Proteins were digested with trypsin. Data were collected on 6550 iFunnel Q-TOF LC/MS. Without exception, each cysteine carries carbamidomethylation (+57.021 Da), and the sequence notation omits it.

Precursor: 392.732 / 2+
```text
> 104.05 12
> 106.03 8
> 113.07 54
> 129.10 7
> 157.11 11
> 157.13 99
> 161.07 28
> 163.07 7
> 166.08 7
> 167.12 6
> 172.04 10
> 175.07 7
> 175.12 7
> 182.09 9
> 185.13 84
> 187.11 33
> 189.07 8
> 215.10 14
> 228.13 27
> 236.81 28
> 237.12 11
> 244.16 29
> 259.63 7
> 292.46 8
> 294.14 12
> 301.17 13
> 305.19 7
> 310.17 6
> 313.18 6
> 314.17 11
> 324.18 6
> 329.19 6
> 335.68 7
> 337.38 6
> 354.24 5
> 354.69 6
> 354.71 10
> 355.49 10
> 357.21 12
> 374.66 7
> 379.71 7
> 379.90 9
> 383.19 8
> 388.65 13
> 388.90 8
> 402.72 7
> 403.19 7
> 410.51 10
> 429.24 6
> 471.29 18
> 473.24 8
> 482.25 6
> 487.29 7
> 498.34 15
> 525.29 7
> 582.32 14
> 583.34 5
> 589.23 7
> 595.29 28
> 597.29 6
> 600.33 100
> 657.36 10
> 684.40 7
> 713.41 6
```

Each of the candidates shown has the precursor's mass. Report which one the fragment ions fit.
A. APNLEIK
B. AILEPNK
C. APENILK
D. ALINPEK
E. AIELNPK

Candidate E. b and y ions matched to peaks: 2 for A, 4 for B, 3 for C, 4 for D and 7 for E.

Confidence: 85%
Peaks accounted for: 244.16 y(2), 471.29 y(4), 600.33 y(5), 713.41 y(6), 357.21 y(6)^2, 185.13 b(2), 314.17 b(3), 129.10 y(1)-H2O, 582.32 y(5)-H2O, 167.12 b(2)-H2O, 157.13 a(2)